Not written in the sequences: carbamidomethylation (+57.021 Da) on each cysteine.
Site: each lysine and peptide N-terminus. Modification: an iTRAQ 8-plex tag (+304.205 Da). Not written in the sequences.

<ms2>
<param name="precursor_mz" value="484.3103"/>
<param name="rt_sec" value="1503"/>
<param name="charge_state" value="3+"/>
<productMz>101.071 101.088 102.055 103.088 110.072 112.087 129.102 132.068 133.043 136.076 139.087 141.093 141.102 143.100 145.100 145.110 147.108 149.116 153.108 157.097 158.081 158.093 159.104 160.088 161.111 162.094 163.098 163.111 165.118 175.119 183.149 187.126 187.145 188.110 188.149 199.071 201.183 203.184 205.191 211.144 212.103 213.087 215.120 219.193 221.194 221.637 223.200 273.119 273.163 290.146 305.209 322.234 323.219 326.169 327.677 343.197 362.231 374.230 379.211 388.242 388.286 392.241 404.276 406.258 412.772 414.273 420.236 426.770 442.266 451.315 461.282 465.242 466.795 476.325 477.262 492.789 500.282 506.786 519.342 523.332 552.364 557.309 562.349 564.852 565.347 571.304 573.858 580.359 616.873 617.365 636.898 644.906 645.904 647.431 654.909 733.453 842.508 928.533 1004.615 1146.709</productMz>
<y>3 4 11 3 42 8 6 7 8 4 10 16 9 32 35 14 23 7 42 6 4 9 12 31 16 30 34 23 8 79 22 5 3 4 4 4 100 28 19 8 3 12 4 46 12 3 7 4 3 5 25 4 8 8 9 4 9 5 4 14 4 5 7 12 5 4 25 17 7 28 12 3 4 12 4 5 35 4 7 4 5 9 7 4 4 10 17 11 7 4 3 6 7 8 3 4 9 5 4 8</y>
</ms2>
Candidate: TLKPEVR 90%
Precursor mass error: -2.6 ppm; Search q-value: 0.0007; Protein match: E3 SUMO-protein ligase PIAS4 (PIAS4, Q8N2W9); Observed mass: 1449.909 Da; Residues the ladder does not order: P4-V6
Ions assigned:
102.055  imm. E
112.087  imm. R-NH3
158.093  y1-NH3+
175.119  y1+
406.258  b1+
466.795  y5++
476.325  b3++
500.282  y4+
519.342  b2+
523.332  y6++

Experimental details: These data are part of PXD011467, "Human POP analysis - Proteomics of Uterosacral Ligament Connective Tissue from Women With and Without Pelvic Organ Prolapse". The sample comes from Homo sapiens. Recorded for this sample: material: uterosacral ligament connective tissue. Digestion was done with trypsin. Data acquired on Q Exactive.